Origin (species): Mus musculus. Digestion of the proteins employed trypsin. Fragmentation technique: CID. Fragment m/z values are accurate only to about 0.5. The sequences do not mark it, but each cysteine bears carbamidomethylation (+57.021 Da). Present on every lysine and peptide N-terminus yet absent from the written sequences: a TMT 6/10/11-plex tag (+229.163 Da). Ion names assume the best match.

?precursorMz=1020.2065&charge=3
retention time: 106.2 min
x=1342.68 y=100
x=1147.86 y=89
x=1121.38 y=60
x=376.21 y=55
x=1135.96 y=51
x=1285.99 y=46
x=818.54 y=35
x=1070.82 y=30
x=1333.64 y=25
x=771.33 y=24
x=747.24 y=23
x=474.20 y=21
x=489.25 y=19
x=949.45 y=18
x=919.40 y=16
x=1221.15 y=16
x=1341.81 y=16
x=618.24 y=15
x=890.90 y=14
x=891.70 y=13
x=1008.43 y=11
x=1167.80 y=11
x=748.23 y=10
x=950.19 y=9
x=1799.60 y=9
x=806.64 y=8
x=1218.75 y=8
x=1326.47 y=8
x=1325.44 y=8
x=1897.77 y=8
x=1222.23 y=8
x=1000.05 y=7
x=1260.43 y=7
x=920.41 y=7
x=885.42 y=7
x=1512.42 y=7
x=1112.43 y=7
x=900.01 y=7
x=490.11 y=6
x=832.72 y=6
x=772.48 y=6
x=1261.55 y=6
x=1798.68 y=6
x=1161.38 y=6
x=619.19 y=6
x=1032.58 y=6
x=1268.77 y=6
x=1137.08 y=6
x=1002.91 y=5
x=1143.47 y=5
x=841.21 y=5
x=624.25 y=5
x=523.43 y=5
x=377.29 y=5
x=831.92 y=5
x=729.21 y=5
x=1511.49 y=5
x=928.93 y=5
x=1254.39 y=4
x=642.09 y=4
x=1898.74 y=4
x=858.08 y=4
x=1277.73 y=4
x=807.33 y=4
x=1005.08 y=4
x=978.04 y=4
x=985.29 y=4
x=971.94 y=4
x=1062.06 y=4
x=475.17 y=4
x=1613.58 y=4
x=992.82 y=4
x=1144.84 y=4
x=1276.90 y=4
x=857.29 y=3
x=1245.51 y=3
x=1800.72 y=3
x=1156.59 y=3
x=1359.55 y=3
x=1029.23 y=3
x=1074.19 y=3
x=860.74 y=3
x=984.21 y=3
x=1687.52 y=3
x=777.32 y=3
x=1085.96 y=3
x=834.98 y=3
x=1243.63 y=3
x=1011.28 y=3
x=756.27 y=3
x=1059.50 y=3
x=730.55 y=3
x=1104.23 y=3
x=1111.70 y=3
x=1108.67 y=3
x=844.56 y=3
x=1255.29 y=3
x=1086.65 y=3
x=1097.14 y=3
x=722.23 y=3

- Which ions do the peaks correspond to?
  376.21: y1 +K, 489.25: y2 +L, 618.24: y3 +E, 747.24: y4 +E, 818.54: y5 +A, 919.40: y6 +T, 1032.58: y7 +L, 474.20: b2 +MI, 857.29: b6, 1325.44: b10, 756.27: b12(2+) +GE, 806.64: b13(2+) +T, 1798.68: b15 +SV, 900.01: b15(2+), 1897.77: b16 +V, 949.45: b16(2+), 1070.82: b18(2+) +EL, 1121.38: b19(2+) +T, 1221.15: b21(2+) +AE, 1285.99: b22(2+) +E, 1143.47: y8-H2O, 1243.63: y9-NH3, 624.25: b4-H2O, 890.90: b15-H2O(2+), 1147.86: b20-H2O(2+), 1333.64: b23-H2O(2+) or b23-NH3(2+), 1341.81: y10-H2O or b23(2+), 377.29: y1 iso1, 475.17: b2 iso1, 490.11: y2 iso1, 619.19: y3 iso1, 748.23: y4 iso1, 920.41: y6 iso1, 1326.47: b10 iso1, 1898.74: b16 iso1

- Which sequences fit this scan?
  {"MIPASQYFSAGETSVVELTAEELK": "99%"}

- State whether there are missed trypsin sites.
  Missed cleavages: none.